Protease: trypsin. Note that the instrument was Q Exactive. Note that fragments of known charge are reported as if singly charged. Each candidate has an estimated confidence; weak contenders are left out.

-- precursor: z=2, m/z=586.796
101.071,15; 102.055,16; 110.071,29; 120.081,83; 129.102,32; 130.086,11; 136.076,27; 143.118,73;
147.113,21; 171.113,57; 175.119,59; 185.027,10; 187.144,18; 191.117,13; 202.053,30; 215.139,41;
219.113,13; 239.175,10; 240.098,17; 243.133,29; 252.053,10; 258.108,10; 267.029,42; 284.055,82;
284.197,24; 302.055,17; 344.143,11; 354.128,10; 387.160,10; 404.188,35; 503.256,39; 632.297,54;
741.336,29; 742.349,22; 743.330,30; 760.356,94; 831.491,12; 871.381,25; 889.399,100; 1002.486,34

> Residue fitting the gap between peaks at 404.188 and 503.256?
gap=99.068; residue=valine (V); residue mass=99.068

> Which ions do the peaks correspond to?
[(101.071, "imm(Q)"), (102.055, "imm(E)"), (143.118, "a2"), (171.113, "b2"), (175.119, "y1"), (215.139, "int LE-CO"), (240.098, "int EQ-H2O"), (243.133, "int LE"), (258.108, "int EQ"), (284.197, "b3"), (387.160, "y3-NH3"), (404.188, "y3"), (503.256, "y4"), (632.297, "y5"), (742.349, "y6-H2O"), (743.330, "y6-NH3"), (760.356, "y6"), (871.381, "y7-H2O"), (889.399, "y7"), (1002.486, "y8")]

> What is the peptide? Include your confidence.
GLLEQEVNDR (highly likely, 90%)

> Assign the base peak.
The peak at m/z 889.399 comes from y7, that is, the last 7 residues (EQEVNDR), charge 1+.

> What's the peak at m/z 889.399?
The signal at m/z 889.399 corresponds to y7, namely the last 7 residues (EQEVNDR), charge 1+.

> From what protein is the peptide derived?
Troponin I type 2a (Skeletal, fast), tandem duplicate 1 isoform X1 (tnni2a.1, A0AC58IV62), residues 24 to 33.

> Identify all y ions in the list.
y1, y3, y4, y5, y6, y7 and y8.